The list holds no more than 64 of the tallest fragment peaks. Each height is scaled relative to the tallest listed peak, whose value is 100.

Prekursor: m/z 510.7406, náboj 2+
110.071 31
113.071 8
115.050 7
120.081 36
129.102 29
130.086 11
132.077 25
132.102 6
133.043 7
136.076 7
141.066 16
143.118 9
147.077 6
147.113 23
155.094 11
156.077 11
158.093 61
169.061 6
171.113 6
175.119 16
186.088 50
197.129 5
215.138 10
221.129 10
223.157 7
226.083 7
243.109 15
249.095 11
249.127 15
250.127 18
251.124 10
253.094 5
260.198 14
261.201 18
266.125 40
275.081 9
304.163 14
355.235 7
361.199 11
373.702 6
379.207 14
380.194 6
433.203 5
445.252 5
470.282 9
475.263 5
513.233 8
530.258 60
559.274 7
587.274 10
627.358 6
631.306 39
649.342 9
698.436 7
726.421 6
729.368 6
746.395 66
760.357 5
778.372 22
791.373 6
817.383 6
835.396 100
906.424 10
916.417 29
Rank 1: NAGFTPEER [high]
Modified residues: none; Elemental formula: C43H65N13O16; Theoretical neutral mass: 1019.4672 Da; Cleavages seen: 8 of 8; Protein's organism: Danio rerio; Neutral mass: 1019.467 Da
Marked peaks:
  120.08 imm(F)
  158.09 a2
  169.06 b2-NH3
  175.12 y1
  186.09 b2
  226.08 b3-NH3
  243.11 b3
  304.16 y2
  433.20 y3
  513.23 y4-NH3
  530.26 y4
  631.31 y5
  760.36 y6-H2O
  778.37 y6
  817.38 y7-H2O
  835.40 y7
  906.42 y8

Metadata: The sample comes from Danio rerio. Conditions of this sample: material: gut; genotype: wild type. Proteins were digested with trypsin. For these measurements the instrument was Orbitrap Exploris 480 and fragmentation was done by HCD.